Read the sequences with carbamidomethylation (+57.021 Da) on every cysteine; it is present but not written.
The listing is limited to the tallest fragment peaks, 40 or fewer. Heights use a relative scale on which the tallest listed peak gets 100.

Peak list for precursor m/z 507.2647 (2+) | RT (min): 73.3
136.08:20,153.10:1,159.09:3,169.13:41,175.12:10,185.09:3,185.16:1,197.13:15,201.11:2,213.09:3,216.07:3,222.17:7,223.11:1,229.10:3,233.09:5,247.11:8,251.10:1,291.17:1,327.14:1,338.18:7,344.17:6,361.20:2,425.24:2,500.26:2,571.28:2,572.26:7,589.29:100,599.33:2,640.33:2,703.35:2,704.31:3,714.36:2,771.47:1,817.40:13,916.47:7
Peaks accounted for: 175.12 is y1 | 500.26 is y4 | 599.33 is y5 | 714.36 is y6 | 159.09 is imm. W
What it could be:
- WIDVPPMR | 0.90
PTMs: none
Molecular formula: C47H72N12O11S
Calculated monoisotopic mass: 1012.5164 Da
Precursor error: -1.6 ppm
Share of listed intensity explained: 7%
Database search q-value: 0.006
Neutral mass: 1012.515 Da
Order not fixed by the main ion series: W1-I2, P5-M7

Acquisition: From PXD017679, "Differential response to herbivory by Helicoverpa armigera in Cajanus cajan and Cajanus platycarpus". Sampled organism(s): Cajanus cajan. Leaf proteomes of pod borer susceptible Cajanus cajan and resistant wild relative Cajanus platycarpus are compared after Helicoverpa armigera herbivory. The design likely includes control and herbivore-fed leaves at time points such as 96 h. Experimental condition: material: leaf. Proteins were digested with trypsin. Instrument = Q Exactive HF.